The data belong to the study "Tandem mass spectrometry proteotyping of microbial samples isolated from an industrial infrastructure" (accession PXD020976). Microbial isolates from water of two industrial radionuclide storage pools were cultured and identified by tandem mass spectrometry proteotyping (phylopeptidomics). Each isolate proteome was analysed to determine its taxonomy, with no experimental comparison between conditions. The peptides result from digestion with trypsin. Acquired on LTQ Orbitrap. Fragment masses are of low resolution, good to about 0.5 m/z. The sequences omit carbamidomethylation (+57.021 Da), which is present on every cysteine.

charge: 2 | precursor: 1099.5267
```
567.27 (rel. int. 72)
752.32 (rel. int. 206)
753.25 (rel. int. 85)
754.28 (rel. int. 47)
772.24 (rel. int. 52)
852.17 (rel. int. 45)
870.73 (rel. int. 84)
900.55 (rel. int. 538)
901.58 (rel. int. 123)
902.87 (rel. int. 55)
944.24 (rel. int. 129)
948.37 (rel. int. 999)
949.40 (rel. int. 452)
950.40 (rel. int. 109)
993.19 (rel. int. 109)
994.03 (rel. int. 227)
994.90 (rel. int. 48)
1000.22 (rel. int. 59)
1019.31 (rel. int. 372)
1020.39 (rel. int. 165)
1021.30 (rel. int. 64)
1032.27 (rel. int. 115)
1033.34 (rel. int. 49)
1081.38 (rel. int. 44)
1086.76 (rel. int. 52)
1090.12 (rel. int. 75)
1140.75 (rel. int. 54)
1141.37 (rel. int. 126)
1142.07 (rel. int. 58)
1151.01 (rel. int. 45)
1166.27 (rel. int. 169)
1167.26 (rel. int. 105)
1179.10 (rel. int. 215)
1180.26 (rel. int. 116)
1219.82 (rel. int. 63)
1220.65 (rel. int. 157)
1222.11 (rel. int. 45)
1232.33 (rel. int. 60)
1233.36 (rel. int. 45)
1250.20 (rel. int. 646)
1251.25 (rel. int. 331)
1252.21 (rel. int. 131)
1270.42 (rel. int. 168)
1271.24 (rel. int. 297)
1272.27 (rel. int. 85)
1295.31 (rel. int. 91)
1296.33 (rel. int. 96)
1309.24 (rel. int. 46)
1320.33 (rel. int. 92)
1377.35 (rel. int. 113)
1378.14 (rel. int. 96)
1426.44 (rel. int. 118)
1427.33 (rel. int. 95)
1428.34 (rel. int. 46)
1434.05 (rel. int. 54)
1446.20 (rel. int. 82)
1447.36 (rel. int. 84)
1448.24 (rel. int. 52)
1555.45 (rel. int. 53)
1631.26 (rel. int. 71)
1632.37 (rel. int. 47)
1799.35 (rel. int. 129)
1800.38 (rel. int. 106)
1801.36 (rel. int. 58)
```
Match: VLGEPFEMEFAPVGGAGYEAK
Confidence in the match: almost certain, 99%
Modified residues: none | Chemical formula: C101H148N22O31S | Calculated mass: 2197.0402 Da | Error: -0.6 ppm | Explained intensity: 60% | Backbone bonds with an ion: 10 of 20 | Source protein: 3-isopropylmalate dehydrogenase (leuB, A0A7X2LB09) | Residues: 26-46
Peak annotations:
m/z 567.27: y5
m/z 752.32: y8
m/z 753.25: y8 isotope
m/z 772.24: b7
m/z 900.55: y17 2+
m/z 948.37: y10
m/z 949.40: y10 isotope
m/z 993.19: y19 2+
m/z 1019.31: y11
m/z 1020.39: y11 isotope
m/z 1032.27: b9
m/z 1033.34: b9 isotope
m/z 1166.27: y12
m/z 1167.26: y12 isotope
m/z 1179.10: b10
m/z 1180.26: b10 isotope
m/z 1232.33: b11-H2O
m/z 1233.36: b11-H2O isotope
m/z 1250.20: b11
m/z 1251.25: b11 isotope
m/z 1295.31: y13
m/z 1426.44: y14
m/z 1427.33: y14 isotope
m/z 1555.45: y15